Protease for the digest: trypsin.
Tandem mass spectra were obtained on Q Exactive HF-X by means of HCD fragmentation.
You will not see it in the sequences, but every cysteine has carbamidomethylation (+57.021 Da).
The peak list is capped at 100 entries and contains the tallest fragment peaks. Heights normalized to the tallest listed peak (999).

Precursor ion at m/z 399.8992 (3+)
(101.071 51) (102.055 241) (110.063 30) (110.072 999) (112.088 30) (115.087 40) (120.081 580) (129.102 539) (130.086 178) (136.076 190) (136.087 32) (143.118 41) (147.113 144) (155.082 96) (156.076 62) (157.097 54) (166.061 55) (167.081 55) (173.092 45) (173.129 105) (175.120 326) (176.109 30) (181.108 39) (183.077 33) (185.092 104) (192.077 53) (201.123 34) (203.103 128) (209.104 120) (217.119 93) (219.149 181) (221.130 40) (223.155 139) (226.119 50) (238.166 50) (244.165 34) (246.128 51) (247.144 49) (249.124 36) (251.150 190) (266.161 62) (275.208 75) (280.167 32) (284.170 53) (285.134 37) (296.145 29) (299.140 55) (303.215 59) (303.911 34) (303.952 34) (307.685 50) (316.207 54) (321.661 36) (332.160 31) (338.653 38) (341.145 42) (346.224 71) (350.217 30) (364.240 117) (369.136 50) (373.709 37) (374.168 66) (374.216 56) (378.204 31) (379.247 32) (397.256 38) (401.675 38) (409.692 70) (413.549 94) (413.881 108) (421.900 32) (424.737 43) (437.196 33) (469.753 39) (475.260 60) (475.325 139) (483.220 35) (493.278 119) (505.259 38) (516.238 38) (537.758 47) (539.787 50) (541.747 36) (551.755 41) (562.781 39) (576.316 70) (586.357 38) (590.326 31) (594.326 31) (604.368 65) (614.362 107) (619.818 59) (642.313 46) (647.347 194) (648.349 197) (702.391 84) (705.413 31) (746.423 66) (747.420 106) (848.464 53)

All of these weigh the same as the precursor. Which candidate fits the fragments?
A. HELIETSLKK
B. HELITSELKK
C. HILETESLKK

C, peptide HILETESLKK. Match counts for b and y ions: 7 for A, 7 for B and 10 for C.

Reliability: confident, 99%
Ion assignments: {"imm. E": 102.055, "imm. H": 110.072, "y1-H2O": 129.102, "y1-NH3": 130.086, "y1": 147.113, "a2": 223.155, "y4++": 238.166, "b4++": 247.144, "b2": 251.150, "y2": 275.208, "b3-H2O": 346.224, "y4": 475.325, "b4": 493.278, "b5-H2O": 576.316, "y5-H2O": 586.357, "b5": 594.326, "y5": 604.368, "y6": 705.413}